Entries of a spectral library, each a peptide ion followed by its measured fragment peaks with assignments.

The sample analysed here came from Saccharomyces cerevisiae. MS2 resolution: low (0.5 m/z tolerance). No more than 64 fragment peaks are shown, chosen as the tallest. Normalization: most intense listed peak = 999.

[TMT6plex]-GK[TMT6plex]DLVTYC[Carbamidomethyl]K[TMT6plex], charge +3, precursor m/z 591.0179
230.64 24
307.63 17
332.07 23
344.75 42
376.80 44
380.63 611 b3++
437.11 186 b4++
472.67 114
486.67 246 b5++
515.19 57
523.20 20
528.19 95 b6-H2O++
530.58 10
536.88 239 b6++
538.53 13
555.67 21 y7-H2O++
559.10 13
561.05 27
576.57 62
596.47 13
601.46 15
602.56 21
605.03 55
609.70 30 b7-H2O++
618.64 66 b7++
684.83 22
699.41 155 y3
700.90 12
707.63 51
759.76 26 b3
762.56 13
771.73 89
798.76 83
800.77 290 y4
808.10 999
872.46 12
899.66 56 y5
971.52 24
1012.44 139 y6
1013.54 68 y6 M+1
Reliability: 0.98

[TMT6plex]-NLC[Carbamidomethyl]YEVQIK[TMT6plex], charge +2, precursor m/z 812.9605
316.11 47 a1
344.18 318 b1
376.16 478 y1
429.18 125 a2
457.20 273 b2
489.26 338 y2
526.33 52
589.34 78 a3
599.31 81 b3-H2O
600.28 132 b3-NH3
616.62 69
617.33 787 b3 or y3
618.71 39
689.42 29
698.38 32
716.41 542 y4
717.68 69
725.49 32
734.97 54
735.58 61
736.34 45
752.44 64 a4
763.31 28 b4-NH3
767.41 207
780.34 209 b4
781.86 34
790.81 51
793.21 45
794.15 42
795.16 95
795.90 38
804.30 973 precursor-H2O++
827.44 32 y5-H2O
845.50 337 y5
881.35 80
909.52 787 b5
980.54 51 a6
1008.60 999 y6
1025.39 55
1108.41 42
1136.55 663 b7
1137.59 39 b7 M+1
1151.66 59 y7-NH3
1168.63 537 y7
1169.55 78 y7 M+1
1205.66 33
1232.55 37 b8-NH3
1249.60 524 b8
1250.64 101 b8 M+1
1267.54 66
1281.70 348 y8
1282.88 43 y8 M+1
1378.82 47
1395.66 265
1396.73 51
1450.60 35
1452.53 47
1453.69 32
1466.70 198
1467.65 407
1468.68 217
1469.70 400
1470.72 449
1471.75 53
Reliability: 0.99

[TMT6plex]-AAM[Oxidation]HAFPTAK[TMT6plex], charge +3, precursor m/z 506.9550
314.49 61
322.62 15
323.24 211 y4++
328.69 194 b4++
332.25 27
350.27 60
363.44 28
364.21 609 b5++
376.21 31 y1
387.95 19
391.55 16
396.74 118 y5++
405.72 43
423.70 216 y6-NH3++ or y6-H2O++
436.87 10
437.72 999 b6++
438.75 20
447.15 57 y2
474.83 27
479.66 37
485.69 410
488.99 27
491.07 21 a3
497.99 27
500.85 106
519.15 21 b3
527.82 17
537.01 16
548.25 60 y3
572.44 12
623.27 12
624.18 25
627.29 26 y4-H2O
628.31 12 y4-H2O M+1
644.35 44
645.33 733 y4
646.35 136 y4 M+1
656.18 37 b4
680.93 17
682.40 10
727.24 57 b5
728.24 14 b5 M+1
792.31 161 y5
793.29 58 y5 M+1
810.20 10
863.31 11
873.65 11
874.31 73 b6
875.27 28 b6 M+1
Reliability: 0.99